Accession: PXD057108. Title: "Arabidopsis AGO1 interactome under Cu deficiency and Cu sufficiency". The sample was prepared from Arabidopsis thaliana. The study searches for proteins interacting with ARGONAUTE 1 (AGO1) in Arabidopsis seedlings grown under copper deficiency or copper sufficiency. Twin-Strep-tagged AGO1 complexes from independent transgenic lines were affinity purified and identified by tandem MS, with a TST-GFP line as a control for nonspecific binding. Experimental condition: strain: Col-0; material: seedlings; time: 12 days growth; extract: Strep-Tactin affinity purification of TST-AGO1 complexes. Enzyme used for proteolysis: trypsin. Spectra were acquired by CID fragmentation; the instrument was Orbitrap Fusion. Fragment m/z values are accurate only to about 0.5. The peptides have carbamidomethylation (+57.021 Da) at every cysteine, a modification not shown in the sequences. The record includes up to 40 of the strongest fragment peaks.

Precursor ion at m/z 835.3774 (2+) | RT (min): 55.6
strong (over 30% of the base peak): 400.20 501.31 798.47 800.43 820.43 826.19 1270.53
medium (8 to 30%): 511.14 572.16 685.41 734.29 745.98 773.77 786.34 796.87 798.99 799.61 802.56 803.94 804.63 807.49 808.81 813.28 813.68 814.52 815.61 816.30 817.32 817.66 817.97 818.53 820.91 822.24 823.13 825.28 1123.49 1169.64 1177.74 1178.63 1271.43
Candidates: {"(pyro)-QNSSFSSYGDLTPQR": 0.90}
Matched intensity: 26% | Precursor neutral mass: 1668.740 Da | Order not fixed by the main ion series: Q1-F5, S6-Y8, G9-L11, T12-R15
Interpreted peaks: {"400.20": "y3 or b4", "501.31": "y4", "786.34": "y7", "826.19": "p-H2O^2", "1123.49": "y10", "1270.53": "y11 or b12"}